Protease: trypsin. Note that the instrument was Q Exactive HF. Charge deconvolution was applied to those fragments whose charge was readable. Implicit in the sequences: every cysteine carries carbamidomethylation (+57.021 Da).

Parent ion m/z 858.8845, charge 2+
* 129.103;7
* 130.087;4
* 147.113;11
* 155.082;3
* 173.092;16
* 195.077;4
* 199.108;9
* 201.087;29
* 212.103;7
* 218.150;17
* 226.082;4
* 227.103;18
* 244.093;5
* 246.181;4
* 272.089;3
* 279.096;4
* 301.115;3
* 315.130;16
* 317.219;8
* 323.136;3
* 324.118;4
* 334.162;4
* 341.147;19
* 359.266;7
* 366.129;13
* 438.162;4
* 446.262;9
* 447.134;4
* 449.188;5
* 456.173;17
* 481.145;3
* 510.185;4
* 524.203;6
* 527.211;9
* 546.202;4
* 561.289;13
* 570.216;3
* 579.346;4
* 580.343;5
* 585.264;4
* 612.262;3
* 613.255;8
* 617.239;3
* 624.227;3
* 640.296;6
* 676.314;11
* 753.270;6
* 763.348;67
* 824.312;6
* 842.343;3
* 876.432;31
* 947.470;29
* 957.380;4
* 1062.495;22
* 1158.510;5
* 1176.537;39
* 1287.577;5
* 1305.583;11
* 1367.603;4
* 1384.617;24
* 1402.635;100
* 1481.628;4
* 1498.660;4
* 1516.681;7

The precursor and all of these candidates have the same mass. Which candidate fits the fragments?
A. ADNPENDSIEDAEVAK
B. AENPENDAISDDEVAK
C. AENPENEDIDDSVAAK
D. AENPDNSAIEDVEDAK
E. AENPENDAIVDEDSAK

Candidate B. In terms of matched b and y ions, the counts are 6 for A, 16 for B, 9 for C, 10 for D and 12 for E.

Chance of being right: 99%
Fragment matches: y1-H2O at 129.103, y1-NH3 at 130.087, y1 at 147.113, a2 at 173.092, internal PE-CO at 199.108, b2 at 201.087, internal NP at 212.103, y2 at 218.150, internal EN-H2O at 226.082, internal PE at 227.103, internal EN at 244.093, internal NDA at 301.115, b3 at 315.130, y3 at 317.219, internal ENP-H2O at 323.136, internal ENP at 341.147, y4 at 446.262, internal SDDE at 447.134, internal PEND at 456.173, b5-NH3 at 524.203, internal PENDA at 527.211, y5 at 561.289, internal PENDAI at 640.296, y6 at 676.314, b7-NH3 at 753.270, y7 at 763.348, b8-NH3 at 824.312, y8 at 876.432, y9 at 947.470, y10 at 1062.495, y11 at 1176.537, y12-H2O at 1287.577, y12 at 1305.583, y13-H2O at 1384.617, y13 at 1402.635, y14-H2O at 1498.660, y14 at 1516.681